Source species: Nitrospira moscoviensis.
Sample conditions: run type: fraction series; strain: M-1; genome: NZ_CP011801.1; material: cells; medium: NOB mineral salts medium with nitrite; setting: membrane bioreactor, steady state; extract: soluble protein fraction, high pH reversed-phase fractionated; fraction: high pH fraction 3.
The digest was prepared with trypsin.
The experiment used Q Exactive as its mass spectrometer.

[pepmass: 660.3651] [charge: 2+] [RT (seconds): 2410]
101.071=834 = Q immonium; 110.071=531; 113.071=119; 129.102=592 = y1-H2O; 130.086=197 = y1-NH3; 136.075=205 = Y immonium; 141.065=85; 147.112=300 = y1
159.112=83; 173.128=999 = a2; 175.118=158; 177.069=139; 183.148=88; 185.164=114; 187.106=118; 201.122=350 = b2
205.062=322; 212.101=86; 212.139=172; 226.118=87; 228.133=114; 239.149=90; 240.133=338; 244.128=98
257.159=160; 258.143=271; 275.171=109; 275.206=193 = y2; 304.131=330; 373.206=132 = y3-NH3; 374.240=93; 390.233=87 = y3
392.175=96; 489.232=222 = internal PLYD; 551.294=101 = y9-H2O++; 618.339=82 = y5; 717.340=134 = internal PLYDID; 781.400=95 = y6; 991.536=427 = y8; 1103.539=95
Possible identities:
- SIQPLYDIDKK | 0.90
Modified residues: none | Chemical formula: C60H98N14O19 | Precursor mass error: +1.8 ppm | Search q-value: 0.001 | From protein: HEAT repeat domain-containing protein (NITMOv2_0196, A0A0K2G6N6) | Species: Nitrospira moscoviensis | Neutral mass: 1318.716 Da | Residues whose order the peaks leave open: S1-I2, P4-L5, D7-I8